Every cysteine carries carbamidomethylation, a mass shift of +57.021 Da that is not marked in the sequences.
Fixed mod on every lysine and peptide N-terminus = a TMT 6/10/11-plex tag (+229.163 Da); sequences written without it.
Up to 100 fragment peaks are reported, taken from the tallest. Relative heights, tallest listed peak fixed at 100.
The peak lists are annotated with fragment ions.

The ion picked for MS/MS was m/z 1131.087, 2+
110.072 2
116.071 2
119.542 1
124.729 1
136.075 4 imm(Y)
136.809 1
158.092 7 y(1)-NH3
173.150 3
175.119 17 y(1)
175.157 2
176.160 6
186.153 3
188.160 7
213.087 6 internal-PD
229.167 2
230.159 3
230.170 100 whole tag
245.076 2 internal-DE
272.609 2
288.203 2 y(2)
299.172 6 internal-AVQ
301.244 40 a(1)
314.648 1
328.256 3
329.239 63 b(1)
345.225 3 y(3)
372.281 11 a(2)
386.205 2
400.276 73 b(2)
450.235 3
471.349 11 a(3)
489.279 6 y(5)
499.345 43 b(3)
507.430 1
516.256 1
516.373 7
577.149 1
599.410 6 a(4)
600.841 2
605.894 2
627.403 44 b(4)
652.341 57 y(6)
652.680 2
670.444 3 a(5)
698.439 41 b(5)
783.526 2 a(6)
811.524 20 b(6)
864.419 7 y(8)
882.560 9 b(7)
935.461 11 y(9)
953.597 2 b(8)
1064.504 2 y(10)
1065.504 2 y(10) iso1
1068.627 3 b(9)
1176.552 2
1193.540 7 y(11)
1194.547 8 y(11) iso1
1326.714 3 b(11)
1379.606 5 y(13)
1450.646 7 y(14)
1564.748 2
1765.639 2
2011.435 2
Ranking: {"VAVQAIAADEEAPDYGSGIR": 0.99}
Elemental formula: C95[13C]4H158N25[15N]O34 | Theoretical neutral mass: 2260.1538 Da | Explained intensity: 90% | Bond coverage: 17 of 19 | Taxon: Mus musculus | Neutral mass: 2260.159 Da

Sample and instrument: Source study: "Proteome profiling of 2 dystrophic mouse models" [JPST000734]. Material from Mus musculus was analysed. Sample details: strain: C57BL/6 background; material: tibialis anterior muscle; health: mixed: healthy and Duchenne muscular dystrophy models; multiplexed genotypes: wild type, mdx, mdx52 (3 mice each); fraction: IEF fraction 13. Digestion of the proteins employed trypsin. Instrument: Q Exactive, HCD.